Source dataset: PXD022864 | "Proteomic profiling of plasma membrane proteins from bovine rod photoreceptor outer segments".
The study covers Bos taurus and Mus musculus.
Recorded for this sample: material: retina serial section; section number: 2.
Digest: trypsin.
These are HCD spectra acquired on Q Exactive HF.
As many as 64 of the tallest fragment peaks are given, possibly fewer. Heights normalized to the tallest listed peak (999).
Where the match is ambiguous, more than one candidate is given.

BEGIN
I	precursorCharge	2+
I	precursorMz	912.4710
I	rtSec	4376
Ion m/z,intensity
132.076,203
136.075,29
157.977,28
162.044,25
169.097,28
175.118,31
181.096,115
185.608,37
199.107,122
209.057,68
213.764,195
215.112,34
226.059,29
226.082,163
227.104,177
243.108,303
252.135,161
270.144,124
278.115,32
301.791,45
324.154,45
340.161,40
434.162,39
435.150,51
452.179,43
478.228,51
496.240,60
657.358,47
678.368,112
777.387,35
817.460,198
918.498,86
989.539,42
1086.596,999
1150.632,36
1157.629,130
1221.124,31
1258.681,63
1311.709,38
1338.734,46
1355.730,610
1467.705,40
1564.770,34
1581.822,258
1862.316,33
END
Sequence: NQPEPTAPATPMTSLLR, 99%
PTMs: none
Precursor mass error: +1.5 ppm
Matched intensity: 77%
Bond coverage: 10 of 16
Source protein: Sodium- and chloride-dependent GABA transporter 2 (Slc6a13, P31649)
Location: 578-594
Organism: Mus musculus
Neutral mass: 1822.927 Da
Annotation: 1086.596 (y10); 1355.730 (y13); 243.108 (b2); 1581.822 (y15); 817.460 (y7); 227.104 (internal PE); 226.082 (b2-NH3); 252.135 (internal PTA-H2O); 1157.629 (y11); 270.144 (internal PTA); 199.107 (internal PT); 181.096 (internal PT-H2O); 678.368 (y13^2); 918.498 (y8); 1258.681 (y12); 496.240 (internal PEPTA); 324.154 (internal PEP); 452.179 (b4-NH3); 989.539 (y9); 340.161 (b3); 215.112 (a2); 175.118 (y1); 169.097 (internal AP)